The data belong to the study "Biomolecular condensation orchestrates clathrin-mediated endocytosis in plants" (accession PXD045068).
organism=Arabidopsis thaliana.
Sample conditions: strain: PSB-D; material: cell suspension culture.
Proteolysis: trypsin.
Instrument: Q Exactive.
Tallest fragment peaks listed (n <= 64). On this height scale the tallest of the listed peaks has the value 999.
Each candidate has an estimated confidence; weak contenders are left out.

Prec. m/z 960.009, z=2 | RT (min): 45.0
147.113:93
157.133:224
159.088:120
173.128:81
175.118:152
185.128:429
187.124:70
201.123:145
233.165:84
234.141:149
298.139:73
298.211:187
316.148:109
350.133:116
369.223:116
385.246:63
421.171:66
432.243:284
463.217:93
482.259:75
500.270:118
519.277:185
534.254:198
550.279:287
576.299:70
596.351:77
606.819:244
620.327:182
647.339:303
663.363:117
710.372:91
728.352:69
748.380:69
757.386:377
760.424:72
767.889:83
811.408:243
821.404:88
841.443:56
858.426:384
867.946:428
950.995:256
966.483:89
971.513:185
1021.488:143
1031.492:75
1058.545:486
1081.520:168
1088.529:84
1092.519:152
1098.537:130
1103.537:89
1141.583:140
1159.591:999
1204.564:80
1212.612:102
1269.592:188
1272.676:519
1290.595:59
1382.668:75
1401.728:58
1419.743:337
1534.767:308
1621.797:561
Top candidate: AIISDFITSLTHTSPTSK (0.99)
Mods: none | Molecular formula: C85H139N21O29 | Backbone bonds with an ion: 15 of 17 | Precursor neutral mass: 1918.003 Da | Order not fixed by the main ion series: A1-I2, P15-T16
Peak assignments: 147.11 is y1 | 157.13 is a2 | 173.13 is int(IS-CO) | 185.13 is b2 | 201.12 is int(IS) | 234.14 is y2 | 298.14 is int(ISD-H2O) | 298.21 is b3 | 316.15 is int(ISD) | 350.13 is int(SDF) | 385.25 is b4 | 432.24 is y4 | 463.22 is int(ISDF) | 482.26 is b5-H2O | 500.27 is b5 | 519.28 is y5 | 620.33 is y6 | 647.34 is b6 | 710.37 is y13^2 | 757.39 is y7 | 760.42 is b7 | 767.89 is y14^2 | 811.41 is y15^2 | 858.43 is y8 | 867.95 is y16^2 | 951.00 is precursor-H2O^2 | 971.51 is y9 | 1058.55 is y10 | 1141.58 is y11-H2O | 1159.59 is y11 | 1272.68 is y12 | 1401.73 is y13-H2O | 1419.74 is y13 | 1534.77 is y14 | 1621.80 is y15